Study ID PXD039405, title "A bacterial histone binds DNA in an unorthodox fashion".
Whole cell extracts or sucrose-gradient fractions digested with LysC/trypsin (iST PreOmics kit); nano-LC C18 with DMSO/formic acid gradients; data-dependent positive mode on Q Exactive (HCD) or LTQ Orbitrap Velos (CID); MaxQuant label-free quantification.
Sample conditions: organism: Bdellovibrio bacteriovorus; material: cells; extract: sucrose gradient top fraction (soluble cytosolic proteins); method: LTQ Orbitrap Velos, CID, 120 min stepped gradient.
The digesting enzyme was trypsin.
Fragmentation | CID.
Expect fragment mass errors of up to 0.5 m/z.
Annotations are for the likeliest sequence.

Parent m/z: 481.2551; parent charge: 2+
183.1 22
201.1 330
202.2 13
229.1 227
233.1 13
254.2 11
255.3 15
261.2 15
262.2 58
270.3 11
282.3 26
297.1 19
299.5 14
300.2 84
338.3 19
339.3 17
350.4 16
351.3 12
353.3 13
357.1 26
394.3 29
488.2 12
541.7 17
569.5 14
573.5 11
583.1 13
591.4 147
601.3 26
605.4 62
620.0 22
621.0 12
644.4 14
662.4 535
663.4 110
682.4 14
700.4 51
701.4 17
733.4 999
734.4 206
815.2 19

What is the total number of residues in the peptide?
Residue count: 9.

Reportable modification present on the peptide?
Nope.

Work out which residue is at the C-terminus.
That is lysine (K).

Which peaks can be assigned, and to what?
262.2 [y2 +DK], 605.4 [y5 +MLV], 662.4 [y6 +G], 733.4 [y7 +A], 229.1 [b2 +DL], 300.2 [b3 +A], 357.1 [b4 +G], 601.3 [b6 +ML], 700.4 [b7 +V], 282.3 [b3-18], 201.1 [a2], 663.4 [y6 isotope], 701.4 [b7 isotope], 734.4 [y7 isotope]

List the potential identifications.
DLAGMLVDK [99%]

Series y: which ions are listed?
y2, y5, y6 and y7.

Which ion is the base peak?
The ion at m/z 733.4 is y7, corresponding to the last 7 residues (AGMLVDK), charge 1+.

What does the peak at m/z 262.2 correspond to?
The peak at m/z 262.2 belongs to y2, i.e. the last 2 residues (DK), charge 1+.